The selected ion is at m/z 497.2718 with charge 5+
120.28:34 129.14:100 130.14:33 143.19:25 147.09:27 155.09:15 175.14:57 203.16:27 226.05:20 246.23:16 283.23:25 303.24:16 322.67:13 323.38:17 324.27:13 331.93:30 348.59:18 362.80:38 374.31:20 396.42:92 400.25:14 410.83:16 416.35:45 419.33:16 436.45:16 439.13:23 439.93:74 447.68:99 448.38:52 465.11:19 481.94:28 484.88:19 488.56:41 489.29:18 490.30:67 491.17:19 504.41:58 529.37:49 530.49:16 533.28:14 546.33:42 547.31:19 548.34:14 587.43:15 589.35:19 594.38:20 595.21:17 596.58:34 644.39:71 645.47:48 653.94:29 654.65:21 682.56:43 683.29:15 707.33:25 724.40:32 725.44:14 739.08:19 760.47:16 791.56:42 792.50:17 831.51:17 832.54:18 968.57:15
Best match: M[+15.9949]LSLSLC[+57.0215]SHLWGPLILSALQAR 0.80 or MDTVTM[+15.9949]KALALLADLHPSVRQR 0.15
The fragments do not clearly separate these candidates.
Precursor neutral mass: 2481.323 Da
Assigned peaks for the leading candidate:
- y1, 175.14
- y2, 246.23
- y3, 374.31
- y6++, 323.38
- y8++, 436.45
- y15++, 831.51

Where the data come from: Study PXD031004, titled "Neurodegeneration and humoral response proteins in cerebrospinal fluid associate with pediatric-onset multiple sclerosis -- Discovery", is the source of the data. The sample was sourced from Homo sapiens. Experimental condition: material: cerebrospinal fluid; time: first demyelinating attack. Protease for the digest: trypsin. Data acquired on Orbitrap Fusion. MS2 resolution: low (0.5 m/z tolerance).